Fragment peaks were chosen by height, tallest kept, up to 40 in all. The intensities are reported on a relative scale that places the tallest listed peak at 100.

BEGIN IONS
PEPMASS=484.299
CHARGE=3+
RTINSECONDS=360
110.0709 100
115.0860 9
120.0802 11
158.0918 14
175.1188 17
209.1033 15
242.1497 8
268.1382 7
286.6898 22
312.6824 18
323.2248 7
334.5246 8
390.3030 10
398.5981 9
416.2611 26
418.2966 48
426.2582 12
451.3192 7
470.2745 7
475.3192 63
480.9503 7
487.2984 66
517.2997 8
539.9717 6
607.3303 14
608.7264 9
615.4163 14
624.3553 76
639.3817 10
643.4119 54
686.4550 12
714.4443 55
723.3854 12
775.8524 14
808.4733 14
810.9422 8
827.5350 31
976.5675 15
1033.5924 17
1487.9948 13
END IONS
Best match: [+304.2071]-LGPAALHALGAR (confidence 99%)
Formula: C59[13C]7H112N18[15N]2O16 | Calculated monoisotopic mass: 1449.8741 Da | Share of listed intensity explained: 80% | Backbone bonds with an ion: 8 of 11 | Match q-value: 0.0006 | Species: Homo sapiens | Precursor neutral mass: 1449.875 Da | Order taken from the database: P3-A4, L9-A11
Fragment annotation: 175.1188 (y1), 416.2611 (y4), 487.2984 (y5), 624.3553 (y6), 312.6824 (y6^2), 808.4733 (y8), 976.5675 (y10), 1033.5924 (y11), 517.2997 (y11^2), 418.2966 (b1), 475.3192 (b2), 643.4119 (b4), 714.4443 (b5), 827.5350 (b6), 158.0918 (y1-NH3), 470.2745 (y5-NH3), 607.3303 (y6-NH3), 390.3030 (a1), 615.4163 (a4), 686.4550 (a5), 209.1033 (int(HA)), 242.1497 (int(ALG)), 110.0709 (Imm-H)

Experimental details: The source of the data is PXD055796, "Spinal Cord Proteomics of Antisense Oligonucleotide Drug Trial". Sample origin: Homo sapiens. Sample conditions: run type: fraction series; material: spinal cord tissue; extract: high-pH reversed-phase peptide fraction; fraction: 24. Proteins were proteolysed with trypsin. MS/MS on Orbitrap Astral, fragmentation by HCD.